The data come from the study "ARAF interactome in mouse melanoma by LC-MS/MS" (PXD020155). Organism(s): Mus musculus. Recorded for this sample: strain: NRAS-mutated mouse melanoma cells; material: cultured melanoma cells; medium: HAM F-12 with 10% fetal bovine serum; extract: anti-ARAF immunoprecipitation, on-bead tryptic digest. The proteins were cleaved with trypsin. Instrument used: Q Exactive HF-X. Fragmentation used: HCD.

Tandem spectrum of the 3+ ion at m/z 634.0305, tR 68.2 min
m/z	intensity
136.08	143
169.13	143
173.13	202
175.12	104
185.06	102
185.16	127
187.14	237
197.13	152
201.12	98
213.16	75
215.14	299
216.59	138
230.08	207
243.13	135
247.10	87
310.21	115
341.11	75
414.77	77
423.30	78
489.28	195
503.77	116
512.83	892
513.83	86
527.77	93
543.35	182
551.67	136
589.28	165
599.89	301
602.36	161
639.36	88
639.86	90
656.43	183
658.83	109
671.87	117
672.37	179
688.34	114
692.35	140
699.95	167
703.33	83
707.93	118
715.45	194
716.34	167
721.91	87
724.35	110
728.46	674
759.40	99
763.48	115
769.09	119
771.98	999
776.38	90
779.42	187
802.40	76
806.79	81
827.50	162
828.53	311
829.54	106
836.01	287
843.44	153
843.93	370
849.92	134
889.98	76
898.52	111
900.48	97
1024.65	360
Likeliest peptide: DNQSGSLLFIGRLVRPK (very likely, 90%)
Monoisotopic mass: 1899.0690 Da
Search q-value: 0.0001
Stretches of unproven order: D1-N2, F9-K17
Fragment matches:
230.08,b2
341.11,b3-NH3
543.35,y9^2
599.89,y10^2
656.43,y11^2
699.95,y12^2
728.46,y13^2
771.98,y14^2
836.01,y15^2